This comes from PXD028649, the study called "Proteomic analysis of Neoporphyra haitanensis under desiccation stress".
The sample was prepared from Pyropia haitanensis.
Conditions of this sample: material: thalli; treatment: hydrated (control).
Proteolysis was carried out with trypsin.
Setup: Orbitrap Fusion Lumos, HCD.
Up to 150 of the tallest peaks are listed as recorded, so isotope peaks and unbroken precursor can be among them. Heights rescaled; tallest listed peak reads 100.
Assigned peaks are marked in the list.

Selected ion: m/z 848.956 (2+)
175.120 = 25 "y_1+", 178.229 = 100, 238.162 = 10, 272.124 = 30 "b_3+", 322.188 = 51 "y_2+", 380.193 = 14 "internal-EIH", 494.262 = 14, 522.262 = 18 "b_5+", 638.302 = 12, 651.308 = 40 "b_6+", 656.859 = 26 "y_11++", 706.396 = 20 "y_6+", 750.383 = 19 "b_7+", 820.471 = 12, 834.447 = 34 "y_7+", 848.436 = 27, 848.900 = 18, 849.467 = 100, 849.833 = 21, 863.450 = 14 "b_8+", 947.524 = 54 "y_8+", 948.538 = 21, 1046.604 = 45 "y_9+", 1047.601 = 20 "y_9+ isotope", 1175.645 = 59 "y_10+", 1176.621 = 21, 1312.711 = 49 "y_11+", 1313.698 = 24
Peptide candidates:
- AAEIHEVIQGLVDFR - 99%
PTMs: none
Molecular formula: C76H121N21O23
Share of listed intensity explained: 58%
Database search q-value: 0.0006
Order not fixed by the main ion series: A1-E3, G10-D13